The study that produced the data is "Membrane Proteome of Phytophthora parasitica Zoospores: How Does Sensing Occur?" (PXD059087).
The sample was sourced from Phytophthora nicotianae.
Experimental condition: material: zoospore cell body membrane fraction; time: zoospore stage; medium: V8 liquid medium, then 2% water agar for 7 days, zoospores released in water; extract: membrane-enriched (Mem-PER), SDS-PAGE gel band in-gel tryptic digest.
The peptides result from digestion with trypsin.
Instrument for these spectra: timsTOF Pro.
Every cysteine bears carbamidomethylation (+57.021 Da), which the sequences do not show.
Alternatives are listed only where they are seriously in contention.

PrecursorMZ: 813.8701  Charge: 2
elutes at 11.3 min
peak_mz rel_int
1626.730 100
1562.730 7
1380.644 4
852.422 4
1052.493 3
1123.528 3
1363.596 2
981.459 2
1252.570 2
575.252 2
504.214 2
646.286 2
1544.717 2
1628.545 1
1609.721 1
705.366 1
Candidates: {"M[Oxidation]VQEAAEFADEDKK": "probable, 90%"}
Molecular formula: C68H107N17O27S
Calculated monoisotopic mass: 1625.7243 Da
Mass error: +0.8 ppm
Matched intensity: 91%
Bond coverage: 6 of 13
Neutral mass: 1625.726 Da
Order taken from the database: M1-V2, F8-K14
Marked peaks:
| m/z | ion |
|---|---|
| 1626.73 | precursor+ |
| 1380.64 | y12+ |
| 852.42 | y7+ |
| 1052.49 | y9+ |
| 1123.53 | y10+ |
| 1363.60 | y12-NH3+ |
| 981.46 | y8+ |
| 1252.57 | y11+ |
| 575.25 | b5+ |
| 504.21 | b4+ |
| 646.29 | b6+ |